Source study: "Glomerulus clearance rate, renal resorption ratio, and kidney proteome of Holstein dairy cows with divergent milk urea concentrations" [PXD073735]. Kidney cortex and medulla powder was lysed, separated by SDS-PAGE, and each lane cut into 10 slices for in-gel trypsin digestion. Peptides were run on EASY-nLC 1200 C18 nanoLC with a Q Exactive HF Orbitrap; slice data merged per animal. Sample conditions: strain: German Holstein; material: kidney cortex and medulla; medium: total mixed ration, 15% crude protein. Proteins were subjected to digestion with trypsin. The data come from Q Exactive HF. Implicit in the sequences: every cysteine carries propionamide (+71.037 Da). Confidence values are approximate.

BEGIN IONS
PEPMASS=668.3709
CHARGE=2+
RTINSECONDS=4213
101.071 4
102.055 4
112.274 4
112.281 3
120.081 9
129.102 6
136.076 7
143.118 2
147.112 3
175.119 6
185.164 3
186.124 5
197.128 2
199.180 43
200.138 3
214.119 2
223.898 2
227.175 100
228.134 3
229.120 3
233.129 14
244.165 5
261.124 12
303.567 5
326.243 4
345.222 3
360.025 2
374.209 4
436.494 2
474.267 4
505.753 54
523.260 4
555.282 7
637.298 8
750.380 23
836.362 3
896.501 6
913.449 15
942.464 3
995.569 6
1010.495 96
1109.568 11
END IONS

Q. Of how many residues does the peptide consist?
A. Residue count: 11.

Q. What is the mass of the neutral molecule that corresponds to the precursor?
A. Evaluating 2 × (m/z − 1.00728) gives 1334.727 Da.

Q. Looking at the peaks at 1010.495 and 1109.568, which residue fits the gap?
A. The difference is 99.073, which corresponds to valine (V), residue mass 99.068.

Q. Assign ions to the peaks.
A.
175.119 → y(1) +R
345.222 → y(3) +AV
474.267 → y(4) +E
637.298 → y(5) +M(+31.99)
750.380 → y(6) +L
913.449 → y(7) +Y
1010.495 → y(8) +P
505.753 → y(8) 2+
1109.568 → y(9) +V
555.282 → y(9) 2+
227.175 → b(2) +LL
326.243 → b(3) +V
199.180 → a(2)
197.128 → int VP
233.129 → int PY-CO
261.124 → int PY
374.209 → int PYL
102.055 → immonium E
136.076 → immonium Y

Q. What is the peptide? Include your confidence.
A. LLVPYLM(+31.99)EAVR [90%]

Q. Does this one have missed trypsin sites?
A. No missed sites.

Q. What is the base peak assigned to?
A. Ion: b(2). m/z: 227.175. Corresponds to the first 2 residues (LL), charge 1+.

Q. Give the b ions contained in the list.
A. b2 and b3.